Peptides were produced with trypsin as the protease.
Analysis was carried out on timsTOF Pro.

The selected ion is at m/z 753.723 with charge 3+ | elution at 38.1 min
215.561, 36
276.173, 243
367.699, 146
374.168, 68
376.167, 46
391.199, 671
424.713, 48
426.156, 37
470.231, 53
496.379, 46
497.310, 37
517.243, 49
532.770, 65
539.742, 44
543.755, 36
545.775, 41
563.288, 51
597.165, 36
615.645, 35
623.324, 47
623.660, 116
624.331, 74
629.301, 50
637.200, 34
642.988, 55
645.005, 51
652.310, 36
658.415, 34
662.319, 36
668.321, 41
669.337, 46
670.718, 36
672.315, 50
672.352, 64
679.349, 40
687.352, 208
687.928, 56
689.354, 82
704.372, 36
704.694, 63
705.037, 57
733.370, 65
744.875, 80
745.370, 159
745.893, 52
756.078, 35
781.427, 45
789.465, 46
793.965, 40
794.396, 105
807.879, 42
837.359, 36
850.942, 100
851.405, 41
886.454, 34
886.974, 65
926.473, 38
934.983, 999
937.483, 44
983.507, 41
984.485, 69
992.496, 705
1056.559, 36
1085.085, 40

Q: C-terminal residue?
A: Arginine [R].

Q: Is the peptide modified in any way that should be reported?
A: No, none.

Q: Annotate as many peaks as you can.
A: 934.983 -> y16++ | 992.496 -> y17++ | 391.199 -> b3 | 276.173 -> b2 | 687.352 -> y11++ | 623.660 -> y16+++ | 794.396 -> y13++ | 850.942 -> y14++ | 744.875 -> y12++ | 374.168 -> b3-NH3 | 733.370 -> y5 | 470.231 -> b4-H2O | 517.243 -> y8++ | 623.324 -> y10++ | 983.507 -> y17-H2O++ | 926.473 -> y16-NH3++ | 1056.559 -> y18++ | 886.454 -> b8

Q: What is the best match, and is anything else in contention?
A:
#1 FKDPALVDQLVNADSEWRR [99%]